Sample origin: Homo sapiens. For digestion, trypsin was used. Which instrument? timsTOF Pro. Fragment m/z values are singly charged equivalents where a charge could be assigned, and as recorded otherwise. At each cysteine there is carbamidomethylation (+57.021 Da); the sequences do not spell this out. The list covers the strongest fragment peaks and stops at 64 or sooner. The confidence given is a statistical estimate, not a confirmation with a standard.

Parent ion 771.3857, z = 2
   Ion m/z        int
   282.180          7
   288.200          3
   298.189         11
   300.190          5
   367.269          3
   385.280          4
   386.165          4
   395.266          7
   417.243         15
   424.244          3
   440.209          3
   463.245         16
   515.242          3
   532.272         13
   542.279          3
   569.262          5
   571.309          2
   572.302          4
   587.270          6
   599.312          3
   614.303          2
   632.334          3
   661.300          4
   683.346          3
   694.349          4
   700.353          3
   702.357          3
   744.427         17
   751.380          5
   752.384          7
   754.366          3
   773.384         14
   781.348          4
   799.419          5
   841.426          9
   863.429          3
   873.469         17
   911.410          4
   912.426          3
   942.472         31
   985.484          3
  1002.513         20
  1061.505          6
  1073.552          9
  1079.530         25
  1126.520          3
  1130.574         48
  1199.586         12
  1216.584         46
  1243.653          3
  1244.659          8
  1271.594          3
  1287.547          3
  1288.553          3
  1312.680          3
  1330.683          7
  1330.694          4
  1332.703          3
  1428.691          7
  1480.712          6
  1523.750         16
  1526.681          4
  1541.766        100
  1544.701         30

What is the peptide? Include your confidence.
1. IWYHTFYNELR	0.90

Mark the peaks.
mz,ion
288.200,y2
417.243,y3
694.349,y5
841.426,y6
942.472,y7
1061.505,y8-H2O
1079.530,y8
1428.691,y10
1541.766,precursor

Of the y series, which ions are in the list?
y2, y3, y5, y6, y7, y8 and y10.

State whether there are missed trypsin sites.
The peptide contains none.

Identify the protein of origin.
Beta-actin-like protein 2 (ACTBL2, Q562R1), residues 86 to 96.